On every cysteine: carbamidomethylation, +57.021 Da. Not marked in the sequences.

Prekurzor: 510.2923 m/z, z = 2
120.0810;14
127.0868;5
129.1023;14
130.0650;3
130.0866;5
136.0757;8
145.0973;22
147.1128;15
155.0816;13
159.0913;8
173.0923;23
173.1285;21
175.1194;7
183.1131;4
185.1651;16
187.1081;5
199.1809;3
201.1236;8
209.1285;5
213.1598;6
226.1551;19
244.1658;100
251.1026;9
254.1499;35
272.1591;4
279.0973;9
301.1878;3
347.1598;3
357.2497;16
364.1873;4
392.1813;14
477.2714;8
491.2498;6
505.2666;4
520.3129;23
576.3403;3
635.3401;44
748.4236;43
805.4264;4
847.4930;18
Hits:
* ATVLN(deam)YLPK (near certain, 99%)
Mass error: +0.1 ppm | Share of listed intensity explained: 87% | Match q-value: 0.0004 | Precursor neutral mass: 1018.570 Da | Order not fixed by the main ion series: A1-T2
Labelled peaks:
mz,ion
129.1023,y1-H2O
130.0866,y1-NH3
136.0757,imm. Y
145.0973,a2
147.1128,y1
155.0816,b2-H2O
173.0923,b2
173.1285,internal TV-CO
183.1131,internal TV-H2O
185.1651,internal VL-CO
201.1236,internal TV
213.1598,internal VL
226.1551,y2-H2O
244.1658,y2
251.1026,internal N(deam)Y-CO
254.1499,b3-H2O
272.1591,b3
279.0973,internal N(deam)Y
357.2497,y3
392.1813,internal LN(deam)Y
491.2498,internal VLN(deam)Y
505.2666,internal LN(deam)YL
520.3129,y4
635.3401,y5
748.4236,y6
847.4930,y7

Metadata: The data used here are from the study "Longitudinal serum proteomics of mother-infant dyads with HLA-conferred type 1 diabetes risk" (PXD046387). The biological material was derived from Homo sapiens. Sample details: material: cord blood serum; clinical group: HLA-conferred type 1 diabetes risk; time: birth. Cleaved with trypsin. Mass spectrometer: Q Exactive HF. Fragmentation method: HCD.